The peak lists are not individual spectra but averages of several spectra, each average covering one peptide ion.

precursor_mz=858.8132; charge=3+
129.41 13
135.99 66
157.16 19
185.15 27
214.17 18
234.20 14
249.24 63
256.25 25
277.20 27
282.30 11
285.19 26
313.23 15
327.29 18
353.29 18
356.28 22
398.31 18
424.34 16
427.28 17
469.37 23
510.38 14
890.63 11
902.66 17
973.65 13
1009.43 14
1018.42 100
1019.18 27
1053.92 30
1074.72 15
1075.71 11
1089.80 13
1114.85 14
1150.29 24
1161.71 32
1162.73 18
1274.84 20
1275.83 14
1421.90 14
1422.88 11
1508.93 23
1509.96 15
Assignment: ALAAAAAPSGATLSFLSTASSLAQLRK - secure
Modifications: none; Intensity explained: 54%; Cleavages seen: 13 of 26; Source protein: Anthocyanidin 3-O-glucosyltransferase (BZ1, P16166); Location: 34-60; Order taken from the database: A1-L2, P8-L13, S20-K27
Peak identities: 902.66 is y8, 973.65 is y9 +A, 1074.72 is y10 +T, 1161.71 is y11 +S, 1274.84 is y12 +L, 1421.90 is y13 +F, 1508.93 is y14 +S, 1018.42 is y20++, 1053.92 is y21++ +A, 185.15 is b2 +AL, 256.25 is b3 +A, 327.29 is b4 +A, 398.31 is b5 +A, 469.37 is b6 +A, 285.19 is y2-H2O, 157.16 is a2, 1075.71 is y10 iso1, 1162.73 is y11 iso1, 1275.83 is y12 iso1, 1422.88 is y13 iso1, 1509.96 is y14 iso1

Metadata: Derived from Zea mays. The fragments were produced by HCD. Fragment masses are of low resolution, good to about 0.5 m/z.